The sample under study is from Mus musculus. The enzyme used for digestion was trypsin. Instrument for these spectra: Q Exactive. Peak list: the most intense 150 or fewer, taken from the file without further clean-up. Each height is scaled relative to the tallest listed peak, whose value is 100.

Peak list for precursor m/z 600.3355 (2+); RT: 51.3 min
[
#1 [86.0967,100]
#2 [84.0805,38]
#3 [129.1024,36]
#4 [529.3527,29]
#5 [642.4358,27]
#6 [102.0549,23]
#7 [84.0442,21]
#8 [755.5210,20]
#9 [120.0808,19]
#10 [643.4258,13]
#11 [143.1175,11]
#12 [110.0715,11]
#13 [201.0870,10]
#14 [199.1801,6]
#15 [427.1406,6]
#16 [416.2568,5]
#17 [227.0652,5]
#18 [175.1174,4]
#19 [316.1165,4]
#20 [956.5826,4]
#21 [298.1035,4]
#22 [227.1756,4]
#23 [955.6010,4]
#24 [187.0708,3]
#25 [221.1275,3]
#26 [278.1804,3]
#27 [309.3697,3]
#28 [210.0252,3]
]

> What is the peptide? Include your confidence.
{"EDAELLLQIR": 0.99}

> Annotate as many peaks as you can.
m/z 84.0442: imm(E-H2O)
m/z 86.0967: imm(L/I)
m/z 102.0549: a1+
m/z 187.0708: int. DA
m/z 199.1801: int. LL-CO
m/z 201.0870: int. AE
m/z 227.0652: b2-H2O+
m/z 227.1756: int. LL
m/z 298.1035: b3-H2O+
m/z 316.1165: b3+
m/z 529.3527: y4+
m/z 642.4358: y5+
m/z 755.5210: y6+
m/z 955.6010: y8+

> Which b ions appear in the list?
b3.

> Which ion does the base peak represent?
The m/z 86.0967 peak is imm(L/I), meaning the immonium ion of leucine or isoleucine.

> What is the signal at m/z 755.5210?
It is y6+ at m/z 755.5210: the last 6 residues (LLLQIR), charge 1+.

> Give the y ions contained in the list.
y4, y5, y6 and y8.